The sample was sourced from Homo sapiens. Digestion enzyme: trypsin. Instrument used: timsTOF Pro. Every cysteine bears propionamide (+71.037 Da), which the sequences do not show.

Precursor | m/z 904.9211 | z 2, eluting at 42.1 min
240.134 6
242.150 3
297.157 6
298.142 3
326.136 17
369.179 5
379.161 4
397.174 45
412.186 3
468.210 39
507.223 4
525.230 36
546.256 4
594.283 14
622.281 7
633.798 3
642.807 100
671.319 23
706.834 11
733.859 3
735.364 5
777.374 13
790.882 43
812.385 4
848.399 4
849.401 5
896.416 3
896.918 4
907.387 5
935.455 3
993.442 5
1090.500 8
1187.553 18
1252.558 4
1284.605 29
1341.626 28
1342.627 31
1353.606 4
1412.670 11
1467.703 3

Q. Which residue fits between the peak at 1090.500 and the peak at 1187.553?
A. Gap of 97.053 observed, consistent with residue mass 97.053 for proline (P).

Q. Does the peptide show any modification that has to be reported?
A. Yes, namely acetylation on the N-terminus.

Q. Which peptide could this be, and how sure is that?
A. (ac)-ADPAAGPPPSEGEESTVR, confident, 99%

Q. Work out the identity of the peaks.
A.
642.807 → y12^2+
397.174 → b4
790.882 → y16^2+
468.210 → b5
525.230 → b6
1342.627 → y13 M+1
1284.605 → y12
1341.626 → y13
671.319 → y13^2+
1187.553 → y11
326.136 → b3
594.283 → y11^2+
777.374 → y7
1412.670 → y14
706.834 → y14^2+
1090.500 → y10
622.281 → b7
240.134 → int PAA
297.157 → int PAAG
993.442 → y9
369.179 → a4
896.918 → prec-NH3^2+ M+1
848.399 → y17^2+
507.223 → b6-H2O
379.161 → b4-H2O
896.416 → prec-NH3^2+
633.798 → y12-H2O^2+
298.142 → a3

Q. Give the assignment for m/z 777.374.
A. The peak at m/z 777.374 belongs to y7, i.e. the last 7 residues (GEESTVR), charge 1+.

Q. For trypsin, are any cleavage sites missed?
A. Zero missed sites.